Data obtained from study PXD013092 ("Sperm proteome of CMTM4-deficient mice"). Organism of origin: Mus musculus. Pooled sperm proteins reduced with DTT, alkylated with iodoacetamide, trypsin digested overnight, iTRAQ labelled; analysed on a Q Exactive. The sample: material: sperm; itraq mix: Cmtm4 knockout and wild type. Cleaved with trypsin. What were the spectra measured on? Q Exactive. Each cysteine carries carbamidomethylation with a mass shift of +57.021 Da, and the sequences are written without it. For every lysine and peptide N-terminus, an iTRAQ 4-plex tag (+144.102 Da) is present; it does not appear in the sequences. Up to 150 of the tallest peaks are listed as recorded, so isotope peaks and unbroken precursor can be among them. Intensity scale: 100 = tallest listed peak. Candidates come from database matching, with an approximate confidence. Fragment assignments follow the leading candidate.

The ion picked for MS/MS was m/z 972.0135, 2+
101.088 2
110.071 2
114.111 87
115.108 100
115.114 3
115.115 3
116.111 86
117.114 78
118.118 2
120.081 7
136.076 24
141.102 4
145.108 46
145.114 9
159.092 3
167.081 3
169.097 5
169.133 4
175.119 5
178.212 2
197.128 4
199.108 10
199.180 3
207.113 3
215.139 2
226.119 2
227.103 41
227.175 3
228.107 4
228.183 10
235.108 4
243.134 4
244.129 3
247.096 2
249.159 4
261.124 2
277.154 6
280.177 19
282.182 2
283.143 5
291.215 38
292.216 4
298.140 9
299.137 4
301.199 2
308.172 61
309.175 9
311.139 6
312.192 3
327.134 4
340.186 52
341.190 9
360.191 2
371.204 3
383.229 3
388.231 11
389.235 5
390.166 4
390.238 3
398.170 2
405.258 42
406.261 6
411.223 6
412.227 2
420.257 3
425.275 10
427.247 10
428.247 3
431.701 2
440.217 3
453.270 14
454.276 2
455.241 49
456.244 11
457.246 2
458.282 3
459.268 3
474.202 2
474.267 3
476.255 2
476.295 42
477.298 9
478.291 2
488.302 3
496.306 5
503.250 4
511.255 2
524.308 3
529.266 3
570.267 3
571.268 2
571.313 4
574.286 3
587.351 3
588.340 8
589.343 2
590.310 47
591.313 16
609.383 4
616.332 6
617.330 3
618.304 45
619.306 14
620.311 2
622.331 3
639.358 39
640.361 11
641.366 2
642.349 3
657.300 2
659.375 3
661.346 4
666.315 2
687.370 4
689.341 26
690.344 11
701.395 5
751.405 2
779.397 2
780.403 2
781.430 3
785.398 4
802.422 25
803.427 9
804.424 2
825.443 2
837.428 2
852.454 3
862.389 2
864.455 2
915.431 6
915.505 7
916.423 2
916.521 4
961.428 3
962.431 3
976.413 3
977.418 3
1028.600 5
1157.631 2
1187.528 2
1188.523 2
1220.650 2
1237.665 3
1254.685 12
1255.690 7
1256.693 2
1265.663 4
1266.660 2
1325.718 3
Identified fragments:
291.215  y1
405.258  y2
476.295  y3
639.358  y4
802.422  y5
915.505  y6
1157.631  y8
1254.685  y9
1325.718  y10
308.172  b1
455.241  b2
618.304  b3
689.341  b4
915.431  b6
388.231  y2-17
458.282  y3-18
459.268  y3-17
622.331  y4-17
785.398  y5-17
1237.665  y9-17
280.177  a1
427.247  a2
590.310  a3
661.346  a4
141.102  AP-28 internal
169.097  AP internal
199.108  PE-28 internal
199.180  LL-28 internal
207.113  YA-28 internal
215.139  EL-28 internal
227.103  PE internal
227.175  LL internal
235.108  YA internal
243.134  EL internal
249.159  LY-28 internal
277.154  LY internal
283.143  FY-28 internal
298.140  APE internal
299.137  YY-28 internal
311.139  FY internal
327.134  YY internal
340.186  PEL internal
390.238  LLY internal
398.170  YYA internal
411.223  APEL internal
440.217  LYY internal
453.270  PELL internal
511.255  LYYA internal
616.332  PELLY internal
779.397  PELLYY internal
120.081  immonium F
136.076  immonium Y
145.108  whole tag
114.111  reporter
115.108  reporter
115.114  reporter
115.115  reporter
116.111  reporter
117.114  reporter
118.118  reporter+i
228.107  PE internal+i
292.216  y1+i
309.175  b1+i
341.190  PEL internal+i
389.235  y2-17+i
406.261  y2+i
412.227  APEL internal+i
428.247  a2+i
454.276  PELL internal+i
456.244  b2+i
457.246  b2+2i
477.298  y3+i
591.313  a3+i
617.330  PELLY internal+i
619.306  b3+i
620.311  b3+2i
640.361  y4+i
641.366  y4+2i
690.344  b4+i
780.403  PELLYY internal+i
803.427  y5+i
804.424  y5+2i
1255.690  y9+i
1256.693  y9+2i
Shortlist:
1. YFYAPELLYYANK: 99%
Modifications: only the fixed ones | Chemical formula: C91[13C]6H135N17[15N]2O23 | Monoisotopic mass: 1942.0120 Da | Mass error: +0.2 ppm | Backbone bonds with an ion: 12 of 12 | Species: Bos taurus | Peptide ends: one end was not made by the enzyme | Order taken from the database: none